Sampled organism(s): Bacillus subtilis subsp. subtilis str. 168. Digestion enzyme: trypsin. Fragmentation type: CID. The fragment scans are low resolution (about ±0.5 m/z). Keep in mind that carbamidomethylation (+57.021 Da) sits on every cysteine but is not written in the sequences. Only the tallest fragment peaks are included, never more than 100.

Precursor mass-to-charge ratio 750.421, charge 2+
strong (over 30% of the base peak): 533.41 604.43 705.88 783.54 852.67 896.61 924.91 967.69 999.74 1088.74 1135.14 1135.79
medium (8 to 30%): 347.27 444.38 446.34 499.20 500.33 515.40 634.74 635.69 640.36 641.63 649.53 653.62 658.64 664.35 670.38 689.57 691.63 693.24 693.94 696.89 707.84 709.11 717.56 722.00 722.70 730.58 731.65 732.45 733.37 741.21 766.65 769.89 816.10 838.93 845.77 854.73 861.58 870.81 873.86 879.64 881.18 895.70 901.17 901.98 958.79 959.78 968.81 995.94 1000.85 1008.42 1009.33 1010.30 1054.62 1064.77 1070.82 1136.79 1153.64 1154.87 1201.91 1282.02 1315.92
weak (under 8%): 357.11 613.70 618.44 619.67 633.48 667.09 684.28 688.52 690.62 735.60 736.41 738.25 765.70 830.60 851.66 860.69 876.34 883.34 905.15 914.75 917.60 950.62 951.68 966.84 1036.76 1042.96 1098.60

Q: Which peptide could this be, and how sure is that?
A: ALNIEEIIASVKEA, confident, 99%

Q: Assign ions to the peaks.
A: 1135.79 -> b11-H2O; 967.69 -> b9; 896.61 -> b8; 604.43 -> y6; 533.41 -> y5; 1088.74 -> y10; 783.54 -> b7; 347.27 -> y3; 717.56 -> y7; 1054.62 -> b10; 658.64 -> y12^2; 670.38 -> b6; 1201.91 -> y11; 446.34 -> y4; 515.40 -> y5-H2O; 968.81 -> b9 isotope; 1136.79 -> b11-H2O isotope; 1315.92 -> y12; 830.60 -> y8; 950.62 -> b9-NH3; 1036.76 -> b10-H2O

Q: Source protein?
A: Large ribosomal subunit protein bL12 (rplL, P02394), residues 2 to 15.